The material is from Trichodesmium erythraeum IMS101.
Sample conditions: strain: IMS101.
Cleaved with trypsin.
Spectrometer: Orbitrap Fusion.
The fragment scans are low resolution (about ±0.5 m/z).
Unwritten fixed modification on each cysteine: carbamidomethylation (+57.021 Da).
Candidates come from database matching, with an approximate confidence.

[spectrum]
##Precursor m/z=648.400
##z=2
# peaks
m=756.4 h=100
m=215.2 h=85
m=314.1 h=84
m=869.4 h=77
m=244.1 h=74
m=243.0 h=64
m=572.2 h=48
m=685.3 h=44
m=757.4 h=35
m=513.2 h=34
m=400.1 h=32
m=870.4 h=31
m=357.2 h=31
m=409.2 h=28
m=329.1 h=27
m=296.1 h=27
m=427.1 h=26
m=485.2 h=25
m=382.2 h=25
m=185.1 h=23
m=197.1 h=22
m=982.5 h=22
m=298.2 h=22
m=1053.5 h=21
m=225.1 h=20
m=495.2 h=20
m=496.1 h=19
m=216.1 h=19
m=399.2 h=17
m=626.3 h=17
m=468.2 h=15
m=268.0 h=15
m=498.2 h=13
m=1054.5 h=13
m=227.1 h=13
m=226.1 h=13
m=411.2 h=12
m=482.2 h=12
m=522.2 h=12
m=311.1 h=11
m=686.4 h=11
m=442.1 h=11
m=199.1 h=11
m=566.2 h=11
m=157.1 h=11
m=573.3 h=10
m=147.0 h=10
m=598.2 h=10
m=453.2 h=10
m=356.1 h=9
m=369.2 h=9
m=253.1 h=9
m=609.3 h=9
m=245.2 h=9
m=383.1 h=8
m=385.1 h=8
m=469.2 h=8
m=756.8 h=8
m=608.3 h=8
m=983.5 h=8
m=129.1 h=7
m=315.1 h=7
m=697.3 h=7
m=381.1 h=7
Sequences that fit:
1. ELALLALSQLPK	99%
Mods: none | Formula: C60H106N14O17 | Theoretical neutral mass: 1294.7860 Da | Share of listed intensity explained: 62% | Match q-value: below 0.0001 | Source protein: Transcription antitermination protein NusB (nusB, Q118A6)
Identified fragments:
* 147.0 = y1
* 244.1 = y2
* 357.2 = y3
* 485.2 = y4
* 572.2 = y5
* 685.3 = y6
* 756.4 = y7
* 869.4 = y8
* 982.5 = y9
* 1053.5 = y10
* 243.0 = b2
* 314.1 = b3
* 427.1 = b4
* 129.1 = y1-H2O
* 468.2 = y4-NH3
* 225.1 = b2-H2O
* 296.1 = b3-H2O
* 409.2 = b4-H2O
* 522.2 = b5-H2O
* 215.2 = a2
* 399.2 = a4
* 573.3 = y5 iso1
* 686.4 = y6 iso1
* 870.4 = y8 iso1
* 983.5 = y9 iso1
* 1054.5 = y10 iso1